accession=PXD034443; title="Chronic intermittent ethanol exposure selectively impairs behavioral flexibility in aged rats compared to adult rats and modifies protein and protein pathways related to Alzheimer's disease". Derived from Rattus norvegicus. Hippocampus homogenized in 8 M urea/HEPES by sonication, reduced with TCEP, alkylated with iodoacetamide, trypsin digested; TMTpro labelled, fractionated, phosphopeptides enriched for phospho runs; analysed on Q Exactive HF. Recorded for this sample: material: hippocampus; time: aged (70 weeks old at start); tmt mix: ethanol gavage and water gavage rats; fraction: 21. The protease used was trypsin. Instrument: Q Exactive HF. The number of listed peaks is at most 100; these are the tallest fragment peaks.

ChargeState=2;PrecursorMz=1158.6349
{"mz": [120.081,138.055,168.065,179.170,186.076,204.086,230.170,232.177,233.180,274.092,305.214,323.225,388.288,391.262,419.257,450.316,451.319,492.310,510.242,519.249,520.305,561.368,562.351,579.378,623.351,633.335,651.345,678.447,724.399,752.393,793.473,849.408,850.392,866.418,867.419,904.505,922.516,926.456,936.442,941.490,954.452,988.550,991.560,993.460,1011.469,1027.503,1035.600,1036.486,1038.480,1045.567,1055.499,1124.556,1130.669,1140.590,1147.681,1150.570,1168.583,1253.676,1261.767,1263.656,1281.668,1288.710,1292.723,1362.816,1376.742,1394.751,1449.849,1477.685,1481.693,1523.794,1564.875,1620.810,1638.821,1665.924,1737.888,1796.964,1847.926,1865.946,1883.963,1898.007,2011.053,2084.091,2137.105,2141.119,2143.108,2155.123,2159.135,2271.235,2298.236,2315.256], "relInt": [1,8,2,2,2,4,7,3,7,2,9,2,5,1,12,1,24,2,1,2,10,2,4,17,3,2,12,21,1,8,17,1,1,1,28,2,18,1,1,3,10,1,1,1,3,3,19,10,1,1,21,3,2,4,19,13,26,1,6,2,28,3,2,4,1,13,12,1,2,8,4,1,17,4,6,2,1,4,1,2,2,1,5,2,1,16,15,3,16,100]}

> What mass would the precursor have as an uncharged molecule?
2315.255 Da, found by subtracting 1.00728 from the m/z and multiplying the difference by 2.

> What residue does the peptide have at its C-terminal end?
Lysine, symbol K.

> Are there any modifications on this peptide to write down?
Yes. Modification entry: a TMTpro tag on the N-terminus and a TMTpro tag on K15.

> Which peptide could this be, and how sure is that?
{"[+304.2071]-NTMTDSTILLEDVQK[+304.2071]": "99%"}

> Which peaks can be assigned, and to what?
b5 867.419 | b9 1281.668 | b8 1168.583 | y1 451.319 | b7 1055.499 | y3 678.447 | y6 1035.600 | y5 922.516 | y2 579.378 | y4 793.473 | b12 1638.821 | b8-18 1150.570 | b10 1394.751 | y10 1449.849 | b3 651.345 | b1 419.257 | b2 520.305 | b6 954.452 | cleaved tag 305.214 | b11 1523.794 | b4 752.393 | y8 1261.767 | b13 1737.888 | a8 1140.590 | y11 1564.875 | y2-17 562.351 | y9 1362.816 | y12 1665.924 | b14 1865.946 | a3 623.351 | a7 1027.503 | y14 1898.007 | a2 492.310 | y13 1796.964 | b9-18 1263.656 | y2-18 561.368 | y5-18 904.505 | b3-18 633.335 | y7-18 1130.669 | b12-18 1620.810 | b5-17 850.392 | b5-18 849.408 | a1 391.262 | b7-17 1038.480 | a4 724.399 | a6 926.456 | b6-18 936.442 | a9 1253.676 | b10-18 1376.742 | b14-18 1847.926

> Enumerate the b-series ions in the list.
b1, b2, b3, b4, b5, b6, b7, b8, b9, b10, b11, b12, b13 and b14.

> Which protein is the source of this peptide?
Unconventional myosin-Va (Myo5a, Q9QYF3), residues 1287 to 1301.

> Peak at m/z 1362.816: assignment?
The peak at m/z 1362.816 is y9: the last 9 residues (TILLEDVQK), charge 1+.